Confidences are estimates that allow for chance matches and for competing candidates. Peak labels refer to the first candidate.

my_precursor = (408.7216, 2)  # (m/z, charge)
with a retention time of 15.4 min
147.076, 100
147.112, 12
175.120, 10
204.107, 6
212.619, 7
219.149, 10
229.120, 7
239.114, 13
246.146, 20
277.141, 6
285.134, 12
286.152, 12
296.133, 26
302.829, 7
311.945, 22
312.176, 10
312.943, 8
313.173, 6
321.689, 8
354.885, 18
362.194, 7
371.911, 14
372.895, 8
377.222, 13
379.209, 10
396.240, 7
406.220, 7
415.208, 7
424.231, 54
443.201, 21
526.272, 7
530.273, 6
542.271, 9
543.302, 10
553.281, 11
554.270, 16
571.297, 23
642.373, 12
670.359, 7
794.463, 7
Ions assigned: 147.076 y1 +Q | 246.146 y2 +V | 530.273 y4 +HF | 424.231 b4 | 212.619 b4++ | 571.297 b5 +F | 286.152 b5++ | 670.359 b6 +V | 229.120 y2-NH3 | 406.220 b4-H2O | 204.107 b4-NH3++ | 553.281 b5-H2O | 554.270 b5-NH3 | 543.302 a5 | 642.373 a6 | 239.114 int(TH) | 285.134 int(HF) | 296.133 int(GTH) | 443.201 int(GTHF)
Ranking:
- KGTHFVQ	probable
Mods: none
Formula: C37H57N11O10
Calculated monoisotopic mass: 815.4290 Da
Explained intensity: 64%
Backbone bonds with an ion: 4 of 6
Species: Homo sapiens
Precursor neutral mass: 815.429 Da
Residues the ladder does not order: K1-T3

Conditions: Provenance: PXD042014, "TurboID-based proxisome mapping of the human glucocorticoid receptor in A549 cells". The analysed material came from Homo sapiens. Recorded for this sample: strain: A549; material: cells; extract: streptavidin pull-down of biotinylated proteins. Digestion enzyme: trypsin. Precursors were fragmented using HCD; instrument: Q Exactive HF.